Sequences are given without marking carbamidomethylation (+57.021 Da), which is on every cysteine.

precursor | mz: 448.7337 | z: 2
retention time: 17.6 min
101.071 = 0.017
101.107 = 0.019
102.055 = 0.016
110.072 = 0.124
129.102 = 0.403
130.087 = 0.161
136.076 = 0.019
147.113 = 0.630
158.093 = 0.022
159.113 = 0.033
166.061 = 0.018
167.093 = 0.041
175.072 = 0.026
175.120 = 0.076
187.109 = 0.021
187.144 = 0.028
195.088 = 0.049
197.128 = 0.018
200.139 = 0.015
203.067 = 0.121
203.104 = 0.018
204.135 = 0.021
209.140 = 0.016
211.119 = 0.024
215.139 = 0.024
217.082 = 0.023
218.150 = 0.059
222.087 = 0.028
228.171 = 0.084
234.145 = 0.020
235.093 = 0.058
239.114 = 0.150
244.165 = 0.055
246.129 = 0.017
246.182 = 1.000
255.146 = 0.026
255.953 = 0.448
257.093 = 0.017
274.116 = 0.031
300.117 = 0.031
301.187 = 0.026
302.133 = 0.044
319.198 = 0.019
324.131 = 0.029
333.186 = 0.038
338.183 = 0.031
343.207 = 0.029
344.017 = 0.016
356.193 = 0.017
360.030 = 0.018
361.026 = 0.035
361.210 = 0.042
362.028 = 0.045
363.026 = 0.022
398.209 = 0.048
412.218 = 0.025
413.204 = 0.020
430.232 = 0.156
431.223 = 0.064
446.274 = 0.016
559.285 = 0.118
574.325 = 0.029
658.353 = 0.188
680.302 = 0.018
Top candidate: THVSEAPR, probability 99%
Molecular formula: C37H61N13O13
Calculated mass: 895.4512 Da
Matched intensity: 17%
Observed mass: 895.453 Da
Peak labels: 658.353: y6 | 239.114: b2 | 110.072: Imm-H | 559.285: y5 | 175.120: y1 | 398.209: y7++ | 338.183: b3 | 343.207: y3 | 255.146: y2-NH3 | 211.119: a2 | 158.093: y1-NH3 | 102.055: Imm-E

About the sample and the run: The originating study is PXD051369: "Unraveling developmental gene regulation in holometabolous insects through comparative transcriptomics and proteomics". In terms of species, the sample is from Bombyx mori. Sample details: material: whole animal; time: pupa, day 3 post-pupation; stage: pupa. The proteins were cleaved with trypsin. The instrument in this experiment was Orbitrap Exploris 480; ions were fragmented by HCD.